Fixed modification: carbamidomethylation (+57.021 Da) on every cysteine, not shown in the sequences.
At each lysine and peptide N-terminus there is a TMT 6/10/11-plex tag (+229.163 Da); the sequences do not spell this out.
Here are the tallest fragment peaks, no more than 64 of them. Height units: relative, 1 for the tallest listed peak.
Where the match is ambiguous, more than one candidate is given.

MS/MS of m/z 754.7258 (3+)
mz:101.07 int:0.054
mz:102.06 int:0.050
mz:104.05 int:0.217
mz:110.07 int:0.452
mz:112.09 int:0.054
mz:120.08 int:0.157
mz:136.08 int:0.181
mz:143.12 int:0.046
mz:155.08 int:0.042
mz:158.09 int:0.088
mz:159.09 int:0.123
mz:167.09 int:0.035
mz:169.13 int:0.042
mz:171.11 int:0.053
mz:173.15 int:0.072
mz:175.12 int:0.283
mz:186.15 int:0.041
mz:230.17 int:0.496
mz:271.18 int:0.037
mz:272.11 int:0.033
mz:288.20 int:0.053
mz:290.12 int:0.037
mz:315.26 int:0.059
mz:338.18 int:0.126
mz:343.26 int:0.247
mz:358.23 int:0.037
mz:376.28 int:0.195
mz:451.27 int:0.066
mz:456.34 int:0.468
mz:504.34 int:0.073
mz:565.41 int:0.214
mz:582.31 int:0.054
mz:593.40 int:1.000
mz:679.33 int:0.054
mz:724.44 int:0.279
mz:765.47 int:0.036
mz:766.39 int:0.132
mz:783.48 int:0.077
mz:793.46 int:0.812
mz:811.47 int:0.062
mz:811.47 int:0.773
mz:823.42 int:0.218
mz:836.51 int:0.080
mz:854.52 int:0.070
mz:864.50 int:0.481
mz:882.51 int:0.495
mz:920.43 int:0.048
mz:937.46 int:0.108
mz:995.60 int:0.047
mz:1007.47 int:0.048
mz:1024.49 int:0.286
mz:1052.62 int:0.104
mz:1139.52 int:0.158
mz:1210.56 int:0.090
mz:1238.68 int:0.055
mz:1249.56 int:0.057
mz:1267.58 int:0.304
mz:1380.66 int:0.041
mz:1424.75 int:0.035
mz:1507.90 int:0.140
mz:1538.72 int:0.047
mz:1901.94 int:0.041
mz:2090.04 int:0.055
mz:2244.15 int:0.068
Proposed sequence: LLHMSALGADSNGPSMYLR
Confidence: 0.99
Mods: only the fixed ones
Elemental formula: C95[13C]4H161N26[15N]O29S2
Monoisotopic mass: 2261.1499 Da
Precursor error: +2.5 ppm
Share of listed intensity explained: 78%
Backbone bonds with an ion: 17 of 18
Identified fragments: 104.05 immonium M; 110.07 immonium H; 112.09 immonium R-NH3; 136.08 immonium Y; 143.12 internal-LG-CO; 155.08 internal-GP; 158.09 y1-NH3; 171.11 internal-LG; 175.12 y1; 230.17 intact tag; 271.18 y2-NH3; 272.11 internal-MSA-H2O; 288.20 y2; 290.12 internal-MSA; 315.26 a1; 343.26 b1; 451.27 y3; 456.34 b2; 565.41 a3; 582.31 y4; 593.40 b3; 724.44 b4; 766.39 y6; 783.48 a5; 793.46 b5-H2O; 811.47 b5; 823.42 y7; 854.52 a6; 864.50 b6-H2O; 882.51 b6; 920.43 y8-NH3; 937.46 y8; 995.60 b7; 1007.47 y9-NH3; 1024.49 y9; 1052.62 b8; 1139.52 y10; 1210.56 y11; 1238.68 b10; 1249.56 y12-H2O; 1267.58 y12; 1380.66 y13

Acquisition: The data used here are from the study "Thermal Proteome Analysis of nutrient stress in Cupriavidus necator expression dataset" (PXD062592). This one is from Cupriavidus necator H16. Sample details: strain: H16; material: cells. Protein digestion was performed with trypsin. The experiment used Q Exactive as its mass spectrometer. Processing: isotope clusters collapsed and converted to charge 1; other peaks left as measured.